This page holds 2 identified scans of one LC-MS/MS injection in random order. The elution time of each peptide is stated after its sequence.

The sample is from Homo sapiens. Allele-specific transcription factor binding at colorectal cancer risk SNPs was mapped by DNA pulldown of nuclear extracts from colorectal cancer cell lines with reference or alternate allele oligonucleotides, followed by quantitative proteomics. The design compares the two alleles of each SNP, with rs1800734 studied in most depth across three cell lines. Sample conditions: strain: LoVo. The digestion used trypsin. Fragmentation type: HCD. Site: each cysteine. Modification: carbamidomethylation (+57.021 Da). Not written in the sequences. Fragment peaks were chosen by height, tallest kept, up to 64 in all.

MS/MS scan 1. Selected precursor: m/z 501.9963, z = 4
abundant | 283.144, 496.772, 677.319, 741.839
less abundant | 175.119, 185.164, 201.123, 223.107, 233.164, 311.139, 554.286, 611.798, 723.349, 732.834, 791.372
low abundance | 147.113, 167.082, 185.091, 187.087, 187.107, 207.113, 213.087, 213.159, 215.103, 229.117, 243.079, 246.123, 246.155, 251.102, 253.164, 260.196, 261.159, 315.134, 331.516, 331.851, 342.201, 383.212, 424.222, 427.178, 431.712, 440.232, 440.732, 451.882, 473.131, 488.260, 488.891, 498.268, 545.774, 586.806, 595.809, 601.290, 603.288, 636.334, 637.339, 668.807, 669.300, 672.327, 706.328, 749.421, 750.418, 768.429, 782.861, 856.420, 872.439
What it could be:
* YFLVEMDDLRPENHAR - 99%
Assigned peaks: 175.119 is y1, 246.155 is y2, 383.212 is y3, 723.349 is y6, 440.232 is y7++, 496.772 is y8++, 331.516 is y8+++, 554.286 is y9++, 611.798 is y10++, 677.319 is y11++, 451.882 is y11+++, 741.839 is y12++, 791.372 is y13++, 311.139 is b2, 424.222 is b3, 706.328 is y6-NH3, 431.712 is y7-NH3++, 488.260 is y8-NH3++, 545.774 is y9-NH3++, 603.288 is y10-NH3++, 668.807 is y11-NH3++, 732.834 is y12-H2O++, 782.861 is y13-NH3++, 283.144 is a2, 185.164 is internal LV-CO, 201.123 is internal VE-CO, 213.159 is internal LV, 229.117 is internal VE, 233.164 is internal FL-CO, 261.159 is internal FL, 342.201 is internal LVE
RT (min): 109.5

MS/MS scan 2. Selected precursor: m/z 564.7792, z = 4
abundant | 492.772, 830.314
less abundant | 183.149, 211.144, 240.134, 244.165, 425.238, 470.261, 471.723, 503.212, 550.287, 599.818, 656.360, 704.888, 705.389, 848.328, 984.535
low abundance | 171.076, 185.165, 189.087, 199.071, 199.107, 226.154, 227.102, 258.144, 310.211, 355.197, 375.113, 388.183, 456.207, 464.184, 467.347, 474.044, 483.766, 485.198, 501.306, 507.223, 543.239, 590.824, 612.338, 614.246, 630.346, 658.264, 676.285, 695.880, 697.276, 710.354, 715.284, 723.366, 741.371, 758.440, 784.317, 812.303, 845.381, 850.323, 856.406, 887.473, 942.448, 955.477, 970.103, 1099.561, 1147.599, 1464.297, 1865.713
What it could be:
* ESEKSDGDPIVDPEKEKEPK - 99%
Assigned peaks: 244.165 is y2, 501.306 is y4, 630.346 is y5, 758.440 is y6, 984.535 is y8, 492.772 is y8++, 1099.561 is y9, 550.287 is y9++, 599.818 is y10++, 656.360 is y11++, 704.888 is y12++, 470.261 is y12+++, 676.285 is b6, 848.328 is b8, 942.448 is b17++, 226.154 is y2-H2O, 355.197 is y3-H2O, 612.338 is y5-H2O, 483.766 is y8-H2O++, 695.880 is y12-H2O++, 199.071 is b2-H2O, 456.207 is b4-H2O, 543.239 is b5-H2O, 658.264 is b6-H2O, 715.284 is b7-H2O, 830.314 is b8-H2O, 464.184 is b9-H2O++, 189.087 is a2, 183.149 is internal PI-CO, 199.107 is internal PE-CO, 211.144 is internal PI, 227.102 is internal PE, 240.134 is internal EK-H2O, 258.144 is internal EK, 310.211 is internal PIV, 375.113 is internal SDGD, 388.183 is internal KSDG, 425.238 is internal DPIV, 705.389 is y12++ isotope
RT (min): 17.8